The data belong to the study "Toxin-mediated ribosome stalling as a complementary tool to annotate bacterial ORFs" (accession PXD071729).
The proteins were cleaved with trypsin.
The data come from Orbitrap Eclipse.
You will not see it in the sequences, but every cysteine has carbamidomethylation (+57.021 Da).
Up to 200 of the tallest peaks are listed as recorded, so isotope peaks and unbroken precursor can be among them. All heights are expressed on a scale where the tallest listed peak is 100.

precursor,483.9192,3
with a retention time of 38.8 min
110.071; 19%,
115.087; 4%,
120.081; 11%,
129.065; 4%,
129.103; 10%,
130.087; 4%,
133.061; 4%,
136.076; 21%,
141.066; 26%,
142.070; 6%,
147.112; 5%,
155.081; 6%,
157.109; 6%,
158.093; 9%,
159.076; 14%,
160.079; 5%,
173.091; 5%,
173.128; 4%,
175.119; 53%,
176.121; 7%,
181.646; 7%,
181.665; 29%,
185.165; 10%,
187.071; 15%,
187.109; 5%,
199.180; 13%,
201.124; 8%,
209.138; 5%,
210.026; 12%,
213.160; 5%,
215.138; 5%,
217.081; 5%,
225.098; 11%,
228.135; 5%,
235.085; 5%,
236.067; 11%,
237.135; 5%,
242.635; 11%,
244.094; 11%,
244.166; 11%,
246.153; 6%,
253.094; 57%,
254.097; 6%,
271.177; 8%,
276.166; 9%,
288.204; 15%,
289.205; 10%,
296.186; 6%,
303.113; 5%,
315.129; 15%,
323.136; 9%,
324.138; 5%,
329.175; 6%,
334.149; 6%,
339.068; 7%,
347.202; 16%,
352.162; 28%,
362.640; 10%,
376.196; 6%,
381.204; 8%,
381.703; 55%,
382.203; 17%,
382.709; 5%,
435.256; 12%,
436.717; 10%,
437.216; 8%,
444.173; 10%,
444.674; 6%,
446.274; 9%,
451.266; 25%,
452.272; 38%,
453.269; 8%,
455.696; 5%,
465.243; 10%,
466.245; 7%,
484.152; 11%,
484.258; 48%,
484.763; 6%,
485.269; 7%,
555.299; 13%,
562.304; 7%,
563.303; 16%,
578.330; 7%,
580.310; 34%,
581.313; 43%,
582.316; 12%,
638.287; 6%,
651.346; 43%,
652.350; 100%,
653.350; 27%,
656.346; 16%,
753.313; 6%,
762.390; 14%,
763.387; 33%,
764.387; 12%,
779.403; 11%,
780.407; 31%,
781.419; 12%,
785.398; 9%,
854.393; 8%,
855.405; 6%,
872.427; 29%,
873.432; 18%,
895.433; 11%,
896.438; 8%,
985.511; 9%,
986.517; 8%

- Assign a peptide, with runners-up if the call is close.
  {"DHVLISETAHTAR": "firm, 99%"}

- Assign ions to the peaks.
  imm(H) 110.071
y1-H2O 157.109
y1-NH3 158.093
y1 175.119
y1 M+1 176.121
a2 225.098
b2-H2O 235.085
y4++ 242.635
y2 246.153
b2 253.094
b2 M+1 254.097
b3-H2O 334.149
y3 347.202
b3 352.162
y8++ 436.717
y8++ M+1 437.216
b4 465.243
y5 555.299
b5 578.330
y6 656.346
y7 785.398
y8 872.427
y8 M+1 873.432
y9 985.511
y9 M+1 986.517